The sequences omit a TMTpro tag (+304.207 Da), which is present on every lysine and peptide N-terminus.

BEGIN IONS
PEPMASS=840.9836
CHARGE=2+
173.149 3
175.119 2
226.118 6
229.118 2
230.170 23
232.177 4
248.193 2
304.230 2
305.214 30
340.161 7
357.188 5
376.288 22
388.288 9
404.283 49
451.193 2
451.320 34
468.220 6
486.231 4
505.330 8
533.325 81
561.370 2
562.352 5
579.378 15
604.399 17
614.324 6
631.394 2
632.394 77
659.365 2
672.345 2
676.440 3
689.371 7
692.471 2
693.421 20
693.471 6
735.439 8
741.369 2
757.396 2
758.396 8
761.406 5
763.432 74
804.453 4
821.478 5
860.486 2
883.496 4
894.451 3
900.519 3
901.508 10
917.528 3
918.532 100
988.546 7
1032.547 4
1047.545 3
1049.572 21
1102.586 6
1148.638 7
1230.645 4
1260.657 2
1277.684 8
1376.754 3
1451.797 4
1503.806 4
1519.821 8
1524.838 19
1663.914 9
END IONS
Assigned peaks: {"451.320": "y1 +K", "579.378": "y2 +Q", "693.421": "y3 +N", "821.478": "y4 +Q", "918.532": "y5 +P", "1049.572": "y6 +M", "1148.638": "y7 +V", "1277.684": "y8 +E", "404.283": "b1 +V", "533.325": "b2 +E", "632.394": "b3 +V", "763.432": "b4 +M", "860.486": "b5 +P", "988.546": "b6 +Q", "1102.586": "b7 +N", "1230.645": "b8 +Q", "561.370": "y2-H2O", "562.352": "y2-NH3", "804.453": "y4-NH3", "901.508": "y5-NH3", "1032.547": "y6-NH3", "1260.657": "y8-NH3", "376.288": "a1", "505.330": "a2", "604.399": "a3", "735.439": "a4", "226.118": "internal PQ", "229.118": "internal EV", "340.161": "internal PQN", "468.220": "internal PQNQ", "305.214": "cleaved tag"}
Peptide: VEVMPQNQK - 99%
PTMs: only the fixed ones; Elemental formula: C61[13C]14H127N15[15N]4O21S; Monoisotopic mass: 1679.9526 Da; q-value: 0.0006; Protein: ATP synthase peripheral stalk subunit d, mitochondrial (Atp5pd, Q9DCX2); Observed mass: 1679.953 Da; Residues whose order the peaks leave open: none

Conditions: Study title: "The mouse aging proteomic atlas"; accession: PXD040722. Sample source (organism): Mus musculus. Sample details: strain: C57BL/6J; genotype: wild type; mixed in run: ages 6, 15, 24 and 30 months. The protease here was trypsin. Spectrometer: Orbitrap Fusion Lumos.